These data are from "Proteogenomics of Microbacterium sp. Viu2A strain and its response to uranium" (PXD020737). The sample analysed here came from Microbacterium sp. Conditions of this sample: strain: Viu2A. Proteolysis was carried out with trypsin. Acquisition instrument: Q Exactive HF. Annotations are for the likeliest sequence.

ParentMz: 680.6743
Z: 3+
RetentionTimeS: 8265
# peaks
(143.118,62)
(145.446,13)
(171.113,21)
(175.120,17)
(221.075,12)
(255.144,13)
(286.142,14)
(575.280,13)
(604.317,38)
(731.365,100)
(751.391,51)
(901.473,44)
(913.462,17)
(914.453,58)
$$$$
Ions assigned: a2 143.118, b2 171.113, y1 175.120, y2-17 255.144, b3 286.142, y5 604.317, y6 751.391, y7 914.453
Candidates, best first:
1) GIDIDAAVEEIYFGQFPR: 0.90
Chemical formula: C94H138N22O29 | Precursor error: +0.5 ppm | Explained intensity: 58% | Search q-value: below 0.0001 | Order taken from the database: G1-I2, I4-I11, G14-P17
Likely interfering peptide: AGLTAAEVAELLGIGVDDVAR [z=3] - y5 575.280, y7 731.365, y9 901.473, b10 913.462